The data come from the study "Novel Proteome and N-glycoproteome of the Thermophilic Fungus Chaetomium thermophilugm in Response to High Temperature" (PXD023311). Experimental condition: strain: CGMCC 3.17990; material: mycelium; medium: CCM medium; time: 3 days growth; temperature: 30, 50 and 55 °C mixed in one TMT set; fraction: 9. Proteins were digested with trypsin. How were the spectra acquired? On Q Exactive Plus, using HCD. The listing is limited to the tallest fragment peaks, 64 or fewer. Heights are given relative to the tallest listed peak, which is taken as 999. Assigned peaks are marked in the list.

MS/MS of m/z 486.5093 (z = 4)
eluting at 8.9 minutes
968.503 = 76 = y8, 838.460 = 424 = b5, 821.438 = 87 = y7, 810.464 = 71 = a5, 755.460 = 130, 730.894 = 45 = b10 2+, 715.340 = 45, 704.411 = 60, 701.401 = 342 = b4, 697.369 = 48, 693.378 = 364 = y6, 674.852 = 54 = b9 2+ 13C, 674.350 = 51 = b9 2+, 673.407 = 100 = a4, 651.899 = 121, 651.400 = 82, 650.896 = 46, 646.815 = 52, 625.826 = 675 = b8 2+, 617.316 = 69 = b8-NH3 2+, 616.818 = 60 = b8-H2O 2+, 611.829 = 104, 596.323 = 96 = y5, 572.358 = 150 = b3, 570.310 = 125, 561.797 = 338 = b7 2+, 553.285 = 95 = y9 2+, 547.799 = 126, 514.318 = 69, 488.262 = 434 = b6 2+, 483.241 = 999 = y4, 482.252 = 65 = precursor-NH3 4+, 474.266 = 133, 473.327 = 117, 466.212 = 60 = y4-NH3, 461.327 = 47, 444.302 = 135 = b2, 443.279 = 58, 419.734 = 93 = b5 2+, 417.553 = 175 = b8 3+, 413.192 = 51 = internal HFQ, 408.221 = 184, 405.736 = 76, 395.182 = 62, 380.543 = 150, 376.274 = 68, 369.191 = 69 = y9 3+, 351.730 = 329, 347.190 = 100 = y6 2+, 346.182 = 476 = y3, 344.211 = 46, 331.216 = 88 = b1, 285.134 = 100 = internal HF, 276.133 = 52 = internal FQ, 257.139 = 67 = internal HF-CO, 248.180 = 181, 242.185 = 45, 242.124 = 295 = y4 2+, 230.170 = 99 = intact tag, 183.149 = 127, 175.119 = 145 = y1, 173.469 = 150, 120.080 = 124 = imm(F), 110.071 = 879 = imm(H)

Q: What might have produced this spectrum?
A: [+229.1629]-TLQEHHFQPIHGNR (confidence 99%)